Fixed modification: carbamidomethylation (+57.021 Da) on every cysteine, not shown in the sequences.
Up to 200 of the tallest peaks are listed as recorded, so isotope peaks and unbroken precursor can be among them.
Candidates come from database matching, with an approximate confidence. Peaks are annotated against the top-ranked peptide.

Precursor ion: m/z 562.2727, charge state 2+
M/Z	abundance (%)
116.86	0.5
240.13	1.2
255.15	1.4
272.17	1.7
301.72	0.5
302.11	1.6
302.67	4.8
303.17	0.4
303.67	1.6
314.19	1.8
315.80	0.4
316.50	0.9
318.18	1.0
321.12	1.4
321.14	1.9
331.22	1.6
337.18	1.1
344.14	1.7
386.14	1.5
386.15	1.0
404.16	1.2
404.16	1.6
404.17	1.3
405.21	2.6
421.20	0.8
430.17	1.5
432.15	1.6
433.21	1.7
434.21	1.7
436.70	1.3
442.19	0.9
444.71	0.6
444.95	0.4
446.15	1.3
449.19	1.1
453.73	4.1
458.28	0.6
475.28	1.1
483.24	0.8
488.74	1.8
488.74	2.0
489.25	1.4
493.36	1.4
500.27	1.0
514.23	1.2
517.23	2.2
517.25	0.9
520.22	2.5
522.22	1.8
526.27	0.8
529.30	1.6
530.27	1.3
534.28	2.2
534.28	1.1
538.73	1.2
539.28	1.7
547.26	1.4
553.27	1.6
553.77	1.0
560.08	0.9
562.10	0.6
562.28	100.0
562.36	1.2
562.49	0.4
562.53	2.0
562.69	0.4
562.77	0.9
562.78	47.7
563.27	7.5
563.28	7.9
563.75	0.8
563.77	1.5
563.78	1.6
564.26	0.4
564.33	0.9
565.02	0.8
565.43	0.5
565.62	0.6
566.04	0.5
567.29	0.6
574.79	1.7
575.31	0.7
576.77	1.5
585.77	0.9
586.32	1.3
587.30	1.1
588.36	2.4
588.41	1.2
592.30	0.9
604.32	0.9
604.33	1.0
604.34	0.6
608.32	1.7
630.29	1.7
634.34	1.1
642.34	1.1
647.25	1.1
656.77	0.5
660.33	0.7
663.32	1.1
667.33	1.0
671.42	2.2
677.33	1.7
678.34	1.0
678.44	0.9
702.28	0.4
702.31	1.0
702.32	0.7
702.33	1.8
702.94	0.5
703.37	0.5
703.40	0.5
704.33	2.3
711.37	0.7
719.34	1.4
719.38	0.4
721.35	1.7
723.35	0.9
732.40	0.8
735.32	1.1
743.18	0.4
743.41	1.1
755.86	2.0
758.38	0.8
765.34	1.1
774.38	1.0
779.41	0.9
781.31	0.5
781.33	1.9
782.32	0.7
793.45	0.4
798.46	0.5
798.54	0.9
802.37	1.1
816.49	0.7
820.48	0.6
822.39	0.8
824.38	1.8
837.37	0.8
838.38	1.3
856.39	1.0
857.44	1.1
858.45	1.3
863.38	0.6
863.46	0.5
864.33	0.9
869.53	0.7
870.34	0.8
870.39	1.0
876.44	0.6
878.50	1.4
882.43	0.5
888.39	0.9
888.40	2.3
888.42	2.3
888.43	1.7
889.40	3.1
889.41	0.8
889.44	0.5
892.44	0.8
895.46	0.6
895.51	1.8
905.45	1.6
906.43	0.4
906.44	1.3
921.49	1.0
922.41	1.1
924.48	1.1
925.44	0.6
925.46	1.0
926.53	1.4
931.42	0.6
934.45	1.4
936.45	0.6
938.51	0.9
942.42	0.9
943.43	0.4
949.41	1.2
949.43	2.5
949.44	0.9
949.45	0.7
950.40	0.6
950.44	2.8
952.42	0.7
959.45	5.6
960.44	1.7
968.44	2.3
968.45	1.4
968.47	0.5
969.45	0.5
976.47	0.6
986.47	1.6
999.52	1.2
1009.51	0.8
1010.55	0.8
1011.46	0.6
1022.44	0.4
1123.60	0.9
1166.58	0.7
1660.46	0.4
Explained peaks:
y2	331.22
y4	604.34
y4^2	302.67
y5	719.34
y6	905.45
y7	976.47
y7^2	488.74
b4	520.22
b7	949.43
y3-17	500.27
y4-18	586.32
y4-17	587.30
y5-17	702.33
y6-17	888.42
y6-17^2	444.71
y7-17	959.45
b7-18	931.42
p-18^2	553.27
p^2	562.28
y4^2 isotope	303.17
y7^2 isotope	489.25
p-18^2 isotope	553.77
y6-17 isotope	889.41
Sequence: FAWDSWRR
Estimated confidence: high, 98%
Mods: none
Elemental formula: C53H70N16O12
Theoretical neutral mass: 1122.5359 Da
Source protein: pyruvate, phosphate dikinase (NEF87_001511, A0ABY6HRP1)
Organism: Candidatus Lokiarchaeum
Neutral mass: 1122.531 Da

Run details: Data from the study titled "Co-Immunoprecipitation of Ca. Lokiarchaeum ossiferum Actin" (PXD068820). The sample was sourced from Candidatus Lokiarchaeum ossiferum. Conditions of this sample: material: formaldehyde-crosslinked cell lysate; treatment: anti-Lokiactin antibody pull-down; extract: immunoprecipitation, on-bead digest. Cleaved with trypsin. The peptides were measured on timsTOF HT.